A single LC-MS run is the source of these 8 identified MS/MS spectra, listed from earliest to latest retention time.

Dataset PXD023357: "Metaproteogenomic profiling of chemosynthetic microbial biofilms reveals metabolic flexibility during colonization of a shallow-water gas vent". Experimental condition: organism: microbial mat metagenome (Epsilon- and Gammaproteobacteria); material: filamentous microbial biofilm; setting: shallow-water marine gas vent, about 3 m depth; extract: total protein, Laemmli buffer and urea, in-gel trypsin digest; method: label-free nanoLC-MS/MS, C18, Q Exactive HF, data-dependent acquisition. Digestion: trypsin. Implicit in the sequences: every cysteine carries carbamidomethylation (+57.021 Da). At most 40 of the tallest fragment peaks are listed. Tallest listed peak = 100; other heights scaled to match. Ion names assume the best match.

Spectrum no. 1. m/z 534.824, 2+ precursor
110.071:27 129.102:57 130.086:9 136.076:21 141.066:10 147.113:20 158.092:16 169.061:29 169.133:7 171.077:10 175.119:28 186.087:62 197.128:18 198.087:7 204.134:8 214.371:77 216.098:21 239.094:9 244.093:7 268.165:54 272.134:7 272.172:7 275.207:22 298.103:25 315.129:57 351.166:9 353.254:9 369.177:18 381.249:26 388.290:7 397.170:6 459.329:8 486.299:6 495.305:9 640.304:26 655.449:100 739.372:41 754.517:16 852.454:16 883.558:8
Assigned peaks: y1+ +K = 147.113, y2+ +K = 275.207, y3+ +I = 388.290, y4+ +A = 459.329, y6+ +PV = 655.449, y7+ +V = 754.517, y8+ +E = 883.558, b2+ +AN = 186.087, b3+ +E = 315.129, y1-H2O+ = 129.102, y1-NH3+ = 130.086, b2-NH3+ = 169.061, b3-NH3+ = 298.103, b4-NH3+ = 397.170, a2+ = 158.092, internal VP-CO = 169.133, internal VP = 197.128, internal NE-CO = 216.098, internal NE = 244.093, internal PVA = 268.165, internal PVAI = 381.249
Candidate: ANEVPVAIKK
Confidence: 0.99
Mods: none
Matched intensity: 63%
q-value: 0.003

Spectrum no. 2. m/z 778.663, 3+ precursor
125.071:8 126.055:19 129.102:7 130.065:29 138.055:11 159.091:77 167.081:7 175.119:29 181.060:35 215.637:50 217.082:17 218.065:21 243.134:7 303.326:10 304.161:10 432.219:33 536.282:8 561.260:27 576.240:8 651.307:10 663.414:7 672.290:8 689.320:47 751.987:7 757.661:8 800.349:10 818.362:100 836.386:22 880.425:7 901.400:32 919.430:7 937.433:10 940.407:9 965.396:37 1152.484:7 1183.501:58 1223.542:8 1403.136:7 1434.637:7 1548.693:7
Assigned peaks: y1+ +R = 175.119, y2+ +E = 304.161, y3+ +Q = 432.219, y4+ +E = 561.260, y5+ +Q = 689.320, y6+ +E = 818.362, y7+ +M(ox) = 965.396, y8++ +W = 576.240, b5+ = 536.282, b6+ +D = 651.307, b9+ +GGA = 836.386, b10+ +T = 937.433, b12+ +MD = 1183.501, y5-NH3+ = 672.290, y6-H2O+ = 800.349, y7-CH4SO+ = 901.400, b10-H2O+ = 919.430, Imm-W = 159.091
Candidate: IGEVHDGGATMDWM(ox)EQEQER
Confidence: 0.99
Mods: oxidation on M14
Matched intensity: 64%
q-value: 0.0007

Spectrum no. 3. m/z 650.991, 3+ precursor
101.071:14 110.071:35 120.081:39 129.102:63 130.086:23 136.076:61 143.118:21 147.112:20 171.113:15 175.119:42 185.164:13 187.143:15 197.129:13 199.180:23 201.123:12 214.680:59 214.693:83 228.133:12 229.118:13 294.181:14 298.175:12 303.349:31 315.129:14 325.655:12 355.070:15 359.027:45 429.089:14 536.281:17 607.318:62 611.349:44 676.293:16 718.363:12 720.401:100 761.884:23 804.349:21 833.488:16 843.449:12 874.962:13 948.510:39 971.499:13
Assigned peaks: y1+ +K = 147.112, y2+ +F = 294.181, y4+ +NQ = 536.281, y5+ +A = 607.318, y6+ +L = 720.401, y7+ +I = 833.488, y8+ +D = 948.510, b6+ = 676.293, b7+ +Q = 804.349, y1-H2O+ = 129.102, y1-NH3+ = 130.086, internal AQD = 315.129, Imm-Q = 101.071, Imm-F = 120.081
Candidate: GDKDM(ox)IQAQDILANQFK
Confidence: 0.99
Mods: oxidation on M5
Matched intensity: 41%
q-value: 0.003

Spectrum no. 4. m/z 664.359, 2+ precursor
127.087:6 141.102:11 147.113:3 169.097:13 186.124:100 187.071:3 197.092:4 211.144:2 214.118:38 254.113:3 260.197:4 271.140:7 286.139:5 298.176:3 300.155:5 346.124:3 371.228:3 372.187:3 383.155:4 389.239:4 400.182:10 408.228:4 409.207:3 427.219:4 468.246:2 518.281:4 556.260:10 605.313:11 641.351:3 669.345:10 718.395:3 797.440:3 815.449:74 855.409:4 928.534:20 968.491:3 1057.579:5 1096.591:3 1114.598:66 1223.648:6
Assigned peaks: y1+ +K = 147.113, y2+ +L = 260.197, y3+ +E = 389.239, y4+ +E = 518.281, y5+ +S = 605.313, y6+ +L = 718.395, y7+ +P = 815.449, y7++ = 408.228, y8+ +L = 928.534, y9+ +E = 1057.579, y10+ +G = 1114.598, b2+ +NV = 214.118, b3+ +G = 271.140, b4+ +E = 400.182, y3-H2O+ = 371.228, y7-H2O+ = 797.440, y10-H2O+ = 1096.591, b2-NH3+ = 197.092, b3-NH3+ = 254.113, b4-NH3+ = 383.155, a2+ = 186.124, a4+ = 372.187, internal GE = 187.071, internal LP = 211.144, internal VGE = 286.139, internal PLS = 298.176, internal GEL = 300.155, internal SEE = 346.124, internal PLSE = 427.219, internal PLSEE = 556.260, internal PLSEEL = 669.345
Candidate: NVGELPLSEELK
Confidence: 0.99
Mods: none
Matched intensity: 89%
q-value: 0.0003

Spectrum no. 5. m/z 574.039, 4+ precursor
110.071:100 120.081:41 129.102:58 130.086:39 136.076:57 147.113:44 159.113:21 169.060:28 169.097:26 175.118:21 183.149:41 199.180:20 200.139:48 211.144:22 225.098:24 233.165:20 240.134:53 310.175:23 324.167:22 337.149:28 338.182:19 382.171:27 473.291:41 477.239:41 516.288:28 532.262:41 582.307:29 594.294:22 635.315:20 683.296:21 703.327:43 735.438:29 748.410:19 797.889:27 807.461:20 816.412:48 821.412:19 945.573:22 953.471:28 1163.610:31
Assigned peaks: y1+ +K = 147.113, y2+ +Y = 310.175, y5+ +TEY = 703.327, y6+ +L = 816.412, y7+ +H = 953.471, y7++ = 477.239, y9+ +PL = 1163.610, y9++ = 582.307, y12++ +HYM = 797.889, y12+++ = 532.262, y14+++ +SV = 594.294, y1-H2O+ = 129.102, y1-NH3+ = 130.086, b2-H2O+ = 169.060, b4-H2O+ = 382.171, internal PL-CO = 183.149, internal PL = 211.144, internal SVH = 324.167, Imm-H = 110.071, Imm-Y = 136.076
Candidate: EGVNISVHYMPLHLTEYYK
Confidence: 0.90
Mods: none
Matched intensity: 59%
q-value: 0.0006

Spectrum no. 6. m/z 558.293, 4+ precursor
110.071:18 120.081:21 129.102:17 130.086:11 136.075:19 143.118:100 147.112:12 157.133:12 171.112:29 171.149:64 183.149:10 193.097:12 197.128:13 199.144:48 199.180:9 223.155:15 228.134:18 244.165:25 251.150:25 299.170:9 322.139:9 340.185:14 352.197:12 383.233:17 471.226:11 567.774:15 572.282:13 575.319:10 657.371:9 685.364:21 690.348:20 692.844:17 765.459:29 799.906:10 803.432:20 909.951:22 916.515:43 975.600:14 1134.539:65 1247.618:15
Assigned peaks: y1+ +K = 147.112, y9+ = 1134.539, y9++ = 567.774, y10+ +L = 1247.618, y11++ +H = 692.844, y13++ +TL = 799.906, y15++ +GY = 909.951, b2+ +GL = 171.112, b3+ +G = 228.134, b4+ +A = 299.170, y1-H2O+ = 129.102, y1-NH3+ = 130.086, a2+ = 143.118, internal LH-CO = 223.155, internal LH = 251.150, internal GYT = 322.139, internal TLH = 352.197, Imm-H = 110.071, Imm-F = 120.081, Imm-Y = 136.075
Candidate: GLGALGYTLHLPDDEDRFLK
Confidence: 0.90
Mods: none
Matched intensity: 53%
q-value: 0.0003

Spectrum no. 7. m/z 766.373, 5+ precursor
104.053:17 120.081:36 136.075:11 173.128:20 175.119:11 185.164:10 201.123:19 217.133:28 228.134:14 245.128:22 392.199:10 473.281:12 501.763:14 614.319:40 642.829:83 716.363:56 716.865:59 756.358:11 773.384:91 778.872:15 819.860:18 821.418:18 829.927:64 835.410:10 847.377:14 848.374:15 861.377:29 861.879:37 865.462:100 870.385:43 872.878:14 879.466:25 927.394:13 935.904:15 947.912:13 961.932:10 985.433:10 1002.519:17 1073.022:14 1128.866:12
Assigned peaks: y1+ +R = 175.119, y4+ +GQL = 473.281, y8+ = 865.462, y9+ +H = 1002.519, y9++ = 501.763, y11++ +PQ = 614.319, y12++ +G = 642.829, y13++ +F = 716.363, y14++ +N = 773.384, y15++ +I = 829.927, y16++ +V = 879.466, b2+ +LS = 201.123, y15-NH3++ = 821.418, b16-NH3++ = 961.932, a2+ = 173.128, internal PF-CO = 217.133, internal NL = 228.134, internal PF = 245.128, Imm-M = 104.053, Imm-F = 120.081, y13++ isotope = 716.865
Candidate: LSPFFENLNFERDDNTMVINFGPQHPSAHGQLR
Confidence: 0.90
Mods: none
Matched intensity: 71%
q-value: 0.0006

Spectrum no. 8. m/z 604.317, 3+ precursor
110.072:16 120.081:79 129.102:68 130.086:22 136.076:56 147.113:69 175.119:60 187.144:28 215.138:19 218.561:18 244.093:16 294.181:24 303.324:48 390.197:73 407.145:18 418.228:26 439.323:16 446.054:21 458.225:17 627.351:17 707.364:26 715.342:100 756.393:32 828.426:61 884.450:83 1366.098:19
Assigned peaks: y1+ +K = 147.113, y2+ +F = 294.181, y5+ +GYL = 627.351, y6+ +E = 756.393, y8+ +GA = 884.450, b6+ = 715.342, b7+ +I = 828.426, y1-H2O+ = 129.102, y1-NH3+ = 130.086, Imm-F = 120.081, Imm-Y = 136.076
Candidate: KWDLGDIVGAEGYLFK
Confidence: 0.90
Mods: none
Matched intensity: 59%
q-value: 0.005